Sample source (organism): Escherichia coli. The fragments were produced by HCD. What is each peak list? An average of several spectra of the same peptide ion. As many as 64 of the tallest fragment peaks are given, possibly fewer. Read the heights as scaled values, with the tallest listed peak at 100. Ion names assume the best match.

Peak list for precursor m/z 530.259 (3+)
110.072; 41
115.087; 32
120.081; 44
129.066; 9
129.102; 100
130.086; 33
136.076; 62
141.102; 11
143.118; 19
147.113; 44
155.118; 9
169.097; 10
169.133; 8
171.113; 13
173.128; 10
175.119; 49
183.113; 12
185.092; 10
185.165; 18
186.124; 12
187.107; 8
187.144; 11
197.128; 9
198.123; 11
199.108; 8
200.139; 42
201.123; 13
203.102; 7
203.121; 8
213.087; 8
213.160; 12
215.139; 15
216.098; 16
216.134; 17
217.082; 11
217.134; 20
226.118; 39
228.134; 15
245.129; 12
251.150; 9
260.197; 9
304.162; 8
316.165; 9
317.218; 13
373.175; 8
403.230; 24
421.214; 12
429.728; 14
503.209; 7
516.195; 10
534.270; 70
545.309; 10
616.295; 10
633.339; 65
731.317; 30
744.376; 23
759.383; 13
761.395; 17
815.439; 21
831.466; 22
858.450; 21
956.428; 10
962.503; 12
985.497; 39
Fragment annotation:
175.119: y1 +R
304.162: y2 +E
403.230: y3 +V
534.270: y4 +M
633.339: y5 +V
761.395: y6 +Q
858.450: y7 +P
429.728: y7++
216.134: b2 +SK
503.209: b5 +N(+0.98)N(+0.98)G
616.295: b6 +I
731.317: b7 +D
956.428: b9 +PQ
744.376: y6-NH3
421.214: y7-NH3++
198.123: b2-H2O
199.108: b2-NH3
Putative peptide: SKN(+0.98)N(+0.98)GIDPQVMVER, 99%
Mods: deamidation on N3 and deamidation on N4 | Formula: C65H109N19O25S | Protein's organism: Escherichia coli